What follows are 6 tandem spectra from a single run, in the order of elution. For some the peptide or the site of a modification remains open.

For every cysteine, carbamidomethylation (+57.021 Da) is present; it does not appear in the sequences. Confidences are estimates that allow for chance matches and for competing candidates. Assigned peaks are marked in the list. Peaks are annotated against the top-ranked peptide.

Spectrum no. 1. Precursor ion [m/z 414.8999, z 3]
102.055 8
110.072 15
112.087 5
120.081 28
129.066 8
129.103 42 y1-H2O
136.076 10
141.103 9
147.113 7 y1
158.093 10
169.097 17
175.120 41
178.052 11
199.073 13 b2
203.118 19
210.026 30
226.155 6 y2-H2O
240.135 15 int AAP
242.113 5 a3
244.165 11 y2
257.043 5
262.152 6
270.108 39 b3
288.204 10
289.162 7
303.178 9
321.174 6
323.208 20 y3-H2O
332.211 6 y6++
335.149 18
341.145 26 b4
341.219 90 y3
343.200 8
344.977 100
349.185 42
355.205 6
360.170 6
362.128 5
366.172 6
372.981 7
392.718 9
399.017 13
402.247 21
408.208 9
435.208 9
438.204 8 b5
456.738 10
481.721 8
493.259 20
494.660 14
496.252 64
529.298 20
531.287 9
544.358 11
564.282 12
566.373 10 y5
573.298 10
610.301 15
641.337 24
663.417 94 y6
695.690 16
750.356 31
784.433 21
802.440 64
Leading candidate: (+26.02)-DGAAPAAPPKPPK - 0.80

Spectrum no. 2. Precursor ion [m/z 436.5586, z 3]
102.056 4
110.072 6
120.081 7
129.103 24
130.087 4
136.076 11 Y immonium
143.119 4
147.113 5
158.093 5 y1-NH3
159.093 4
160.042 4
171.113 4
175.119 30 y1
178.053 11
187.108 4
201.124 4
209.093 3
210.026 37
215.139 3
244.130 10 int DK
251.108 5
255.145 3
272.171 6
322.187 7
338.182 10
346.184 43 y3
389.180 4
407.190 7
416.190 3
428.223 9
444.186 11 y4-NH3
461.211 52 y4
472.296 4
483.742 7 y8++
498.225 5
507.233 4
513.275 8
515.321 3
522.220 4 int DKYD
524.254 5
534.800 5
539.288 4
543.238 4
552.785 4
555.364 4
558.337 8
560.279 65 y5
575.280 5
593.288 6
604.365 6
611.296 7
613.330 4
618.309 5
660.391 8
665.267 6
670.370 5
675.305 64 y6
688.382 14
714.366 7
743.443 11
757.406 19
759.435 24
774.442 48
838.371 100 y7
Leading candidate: LLDKYDVN(+0.98)GNR - 0.99
Share of listed intensity explained: 49%
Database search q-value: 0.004
Protein's organism: Chlamydomonas reinhardtii

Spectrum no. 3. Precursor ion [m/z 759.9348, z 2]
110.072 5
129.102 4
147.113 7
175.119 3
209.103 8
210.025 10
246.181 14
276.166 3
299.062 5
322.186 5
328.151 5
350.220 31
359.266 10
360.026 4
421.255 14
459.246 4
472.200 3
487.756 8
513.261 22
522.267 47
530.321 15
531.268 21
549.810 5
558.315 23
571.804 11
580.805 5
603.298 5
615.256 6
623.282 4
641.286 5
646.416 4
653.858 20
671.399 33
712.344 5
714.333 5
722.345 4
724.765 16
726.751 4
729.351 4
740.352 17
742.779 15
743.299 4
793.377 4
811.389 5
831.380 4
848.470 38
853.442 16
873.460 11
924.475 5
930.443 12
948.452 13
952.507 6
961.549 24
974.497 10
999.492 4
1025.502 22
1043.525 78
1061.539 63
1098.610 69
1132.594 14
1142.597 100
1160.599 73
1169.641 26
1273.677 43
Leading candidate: unknown

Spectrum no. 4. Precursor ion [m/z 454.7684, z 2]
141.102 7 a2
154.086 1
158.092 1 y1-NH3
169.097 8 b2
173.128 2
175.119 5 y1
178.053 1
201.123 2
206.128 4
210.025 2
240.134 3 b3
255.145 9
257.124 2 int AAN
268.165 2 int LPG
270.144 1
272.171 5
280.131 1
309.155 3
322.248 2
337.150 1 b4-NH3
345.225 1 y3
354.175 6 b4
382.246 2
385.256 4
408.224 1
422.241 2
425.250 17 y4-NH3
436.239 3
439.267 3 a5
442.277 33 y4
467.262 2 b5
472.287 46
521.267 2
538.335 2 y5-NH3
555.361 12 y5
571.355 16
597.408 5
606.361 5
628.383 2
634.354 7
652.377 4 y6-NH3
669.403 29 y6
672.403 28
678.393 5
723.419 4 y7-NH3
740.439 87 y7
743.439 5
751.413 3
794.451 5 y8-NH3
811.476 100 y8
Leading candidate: PAANLPGLR - 0.99
Share of listed intensity explained: 67%
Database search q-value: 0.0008
Protein's organism: Chlamydomonas reinhardtii

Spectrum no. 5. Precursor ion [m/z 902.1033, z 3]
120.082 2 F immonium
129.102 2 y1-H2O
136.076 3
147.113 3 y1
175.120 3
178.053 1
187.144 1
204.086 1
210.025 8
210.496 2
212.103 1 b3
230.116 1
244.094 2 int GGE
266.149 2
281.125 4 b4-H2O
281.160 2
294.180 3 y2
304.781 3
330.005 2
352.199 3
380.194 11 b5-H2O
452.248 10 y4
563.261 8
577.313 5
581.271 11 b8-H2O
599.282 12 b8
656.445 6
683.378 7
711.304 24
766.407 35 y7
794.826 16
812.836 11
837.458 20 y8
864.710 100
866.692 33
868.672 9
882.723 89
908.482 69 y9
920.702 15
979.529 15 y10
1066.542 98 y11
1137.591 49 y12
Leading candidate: GGPSVGGSPGAGGAGGGESGLASAAASNLGTFK as its M+1 isotope - 0.90
Share of listed intensity explained: 49%
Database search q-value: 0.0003
Protein's organism: Chlamydomonas reinhardtii

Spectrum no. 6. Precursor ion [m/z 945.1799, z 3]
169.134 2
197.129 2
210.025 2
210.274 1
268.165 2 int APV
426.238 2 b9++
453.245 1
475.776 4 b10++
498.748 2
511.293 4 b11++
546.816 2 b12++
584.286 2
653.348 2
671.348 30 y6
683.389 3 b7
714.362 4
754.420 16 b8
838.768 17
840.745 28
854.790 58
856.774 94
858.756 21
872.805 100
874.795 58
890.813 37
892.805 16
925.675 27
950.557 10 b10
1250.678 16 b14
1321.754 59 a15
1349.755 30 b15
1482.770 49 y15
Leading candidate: ARGAVVEAPVAATGVPVYGGPAAVPHGYVV as its M+2 isotope - 0.90
Share of listed intensity explained: 32%
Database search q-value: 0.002
Protein's organism: Chlamydomonas reinhardtii

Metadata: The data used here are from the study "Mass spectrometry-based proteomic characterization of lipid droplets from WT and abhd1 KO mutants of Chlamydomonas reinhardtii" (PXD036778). The specimen is from Chlamydomonas reinhardtii. Conditions of this sample: material: isolated lipid droplets; treatment: nitrogen starvation; genotype: abhd1-1 knockout. The peptides come from proteins digested with trypsin. The data come from Q Exactive HF.